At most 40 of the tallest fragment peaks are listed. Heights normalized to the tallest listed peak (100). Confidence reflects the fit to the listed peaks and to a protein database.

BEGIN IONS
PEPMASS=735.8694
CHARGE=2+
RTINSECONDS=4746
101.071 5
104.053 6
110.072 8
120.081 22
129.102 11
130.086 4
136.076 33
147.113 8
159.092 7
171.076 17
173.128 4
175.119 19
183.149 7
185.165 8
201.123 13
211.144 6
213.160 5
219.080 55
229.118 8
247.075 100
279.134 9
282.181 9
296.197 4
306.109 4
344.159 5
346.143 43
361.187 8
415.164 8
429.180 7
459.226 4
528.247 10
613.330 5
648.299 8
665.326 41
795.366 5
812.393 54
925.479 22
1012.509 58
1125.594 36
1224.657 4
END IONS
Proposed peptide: DMVLSIFPTYER, high, 99%
Elemental formula: C67H103N15O20S
Calculated mass: 1469.7225 Da
Mass error: +1.2 ppm
Share of listed intensity explained: 80%
Bonds covered: 7 of 11
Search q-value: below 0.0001
Species: Drosophila melanogaster
Stretches of unproven order: D1-M2, P8-E11
Matched peaks: immonium M = 104.05, immonium F = 120.08, immonium Y = 136.08, internal LS-28 = 173.13, y1 = 175.12, internal VL-28 = 185.17, internal LS = 201.12, internal VL = 213.16, a2 = 219.08, b2 = 247.08, b3 = 346.14, b4 = 459.23, b5-18 = 528.25, y5-17 = 648.30, y5 = 665.33, y6-17 = 795.37, y6 = 812.39, y7 = 925.48, y8 = 1012.51, y9 = 1125.59, y10 = 1224.66

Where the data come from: The sample analysed here came from Drosophila melanogaster. Proteins were proteolysed with trypsin. Recorded with HCD fragmentation (instrument: Q Exactive).